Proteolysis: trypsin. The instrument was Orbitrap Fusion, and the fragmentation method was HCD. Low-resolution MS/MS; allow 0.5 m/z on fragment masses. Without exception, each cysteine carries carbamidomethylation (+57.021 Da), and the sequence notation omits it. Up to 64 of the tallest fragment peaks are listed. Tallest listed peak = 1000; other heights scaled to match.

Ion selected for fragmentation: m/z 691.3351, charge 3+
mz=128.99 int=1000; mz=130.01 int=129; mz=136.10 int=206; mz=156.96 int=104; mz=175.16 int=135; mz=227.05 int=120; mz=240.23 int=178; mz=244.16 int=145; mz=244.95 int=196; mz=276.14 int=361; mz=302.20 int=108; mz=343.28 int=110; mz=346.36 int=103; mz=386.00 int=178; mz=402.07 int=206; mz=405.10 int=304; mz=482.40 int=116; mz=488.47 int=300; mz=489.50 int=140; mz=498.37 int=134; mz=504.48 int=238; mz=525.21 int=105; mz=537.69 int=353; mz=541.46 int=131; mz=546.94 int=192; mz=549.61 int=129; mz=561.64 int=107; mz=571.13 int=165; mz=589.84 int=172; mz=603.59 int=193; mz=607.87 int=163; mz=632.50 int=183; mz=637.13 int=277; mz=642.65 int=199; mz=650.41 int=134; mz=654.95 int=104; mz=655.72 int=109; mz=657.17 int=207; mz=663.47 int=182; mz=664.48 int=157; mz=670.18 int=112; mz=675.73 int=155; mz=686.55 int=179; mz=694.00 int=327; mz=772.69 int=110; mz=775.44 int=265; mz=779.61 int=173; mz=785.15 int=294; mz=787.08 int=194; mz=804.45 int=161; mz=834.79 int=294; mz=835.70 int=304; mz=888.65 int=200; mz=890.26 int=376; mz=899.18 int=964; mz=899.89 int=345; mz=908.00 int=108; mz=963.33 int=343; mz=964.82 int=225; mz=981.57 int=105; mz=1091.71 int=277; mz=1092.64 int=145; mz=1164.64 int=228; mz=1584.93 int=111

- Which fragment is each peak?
  immonium Y at 136.10, y1 at 175.16, y4++ at 244.95, b2 at 276.14, y5++ at 302.20, b3 at 405.10, y8++ or b8-H2O++ at 482.40, y4 at 488.47, b4 at 504.48, y5 at 603.59, y16+++ at 642.65, y11++ at 663.47, y13++ at 785.15, y14++ at 834.79, y15-H2O++ at 890.26, y15++ at 899.18, y16++ or y8 at 963.33, b8 at 981.57, y9 at 1091.71, y9 isotope at 1092.64, b13 at 1584.93

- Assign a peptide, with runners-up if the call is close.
  FKEVNEAYQCLSDGQKR - very strong